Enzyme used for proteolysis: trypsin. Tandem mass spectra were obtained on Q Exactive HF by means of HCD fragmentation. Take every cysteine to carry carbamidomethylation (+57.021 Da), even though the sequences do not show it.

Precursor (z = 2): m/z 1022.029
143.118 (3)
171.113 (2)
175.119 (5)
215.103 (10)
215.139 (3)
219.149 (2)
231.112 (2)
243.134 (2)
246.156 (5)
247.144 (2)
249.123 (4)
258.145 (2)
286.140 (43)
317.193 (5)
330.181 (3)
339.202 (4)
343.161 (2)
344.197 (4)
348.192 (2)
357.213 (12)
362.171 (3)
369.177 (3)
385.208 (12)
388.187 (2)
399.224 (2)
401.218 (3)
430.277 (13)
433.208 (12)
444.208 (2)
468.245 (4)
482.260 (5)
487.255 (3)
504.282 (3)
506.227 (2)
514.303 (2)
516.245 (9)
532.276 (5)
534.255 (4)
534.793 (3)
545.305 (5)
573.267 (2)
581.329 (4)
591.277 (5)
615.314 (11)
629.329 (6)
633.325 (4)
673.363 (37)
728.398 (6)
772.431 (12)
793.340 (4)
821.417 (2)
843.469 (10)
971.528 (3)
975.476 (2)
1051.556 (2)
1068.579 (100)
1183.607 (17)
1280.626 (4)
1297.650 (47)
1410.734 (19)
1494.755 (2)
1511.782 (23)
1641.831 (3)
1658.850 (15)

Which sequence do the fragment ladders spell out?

The precursor at m/z 1022.029, charge 2+, has a neutral mass of 2042.043 Da.

The y ions, taken from the C-terminus, build up from water plus a proton (19.018):
y1 175.119: +156.101 = R
y2 246.156: +71.037 = A
y3 317.193: +71.037 = A
y4 430.277: +113.084 = L/I
y5 545.305: +115.028 = D
y 673.363: +128.058 = a gap, perhaps Q, or A + G
y 772.431: +99.068 = V
y 843.469: +71.038 = A
y 971.528: +128.059 = Q
y 1068.579: +97.051 = P
y 1183.607: +115.028 = D
y 1297.650: +114.043 = N
y 1410.734: +113.084 = L/I
y 1511.782: +101.048 = T
y 1658.850: +147.068 = F
Interval from the last y ion to the full peptide (MH+): 384.20 = a gap, left open

The b-ion series, read from the N-terminus, with a start of 1.007 (one proton):
b2 215.103: +214.096 = a gap, perhaps D + V
b3 286.140: +71.037 = A
b4 385.208: +99.068 = V
b5 532.276: +147.068 = F
b6 633.325: +101.049 = T
b 975.476: +342.151 = a gap, left open

Sequence with mass gaps: [214.096]AVFTLNDPQAV[128.058]DLAAR. Mass does not tell L from I, so L stands for either.

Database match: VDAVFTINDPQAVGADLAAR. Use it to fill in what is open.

VD weighs 214.095, for the gap of 214.096.
GA weighs 128.059, for the gap of 128.058.
The peptide's calculated mass is 2042.043 Da.

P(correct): 99%
Peak identities:
- 1068.579: y11
- 1297.650: y13
- 286.140: b3
- 673.363: y7
- 1511.782: y15
- 1410.734: y14
- 1183.607: y12
- 1658.850: y16
- 430.277: y4
- 772.431: y8
- 357.213: a4
- 385.208: b4
- 433.208: int DAVF
- 615.314: b6-H2O
- 215.103: b2
- 843.469: y9
- 728.398: b7-H2O
- 545.305: y5
- 532.276: b5
- 175.119: y1
- 246.156: y2
- 317.193: y3
- 633.325: b6
- 249.123: int FT
- 1280.626: y13-NH3
- 330.181: int VFT-H2O
- 534.793: y11++
- 971.528: y10
- 1641.831: y16-NH3
- 215.139: int TI
- 504.282: a5
- 143.118: int AV-CO
- 975.476: b9
- 444.208: int TIND
- 343.161: int IND
- 219.149: int VF-CO
- 258.145: a3
- 1494.755: y15-NH3
- 1051.556: y11-NH3
- 231.112: int FT-H2O
- 821.417: y16-NH3++
- 247.144: int VF
- 171.113: int AV
- 348.192: int VFT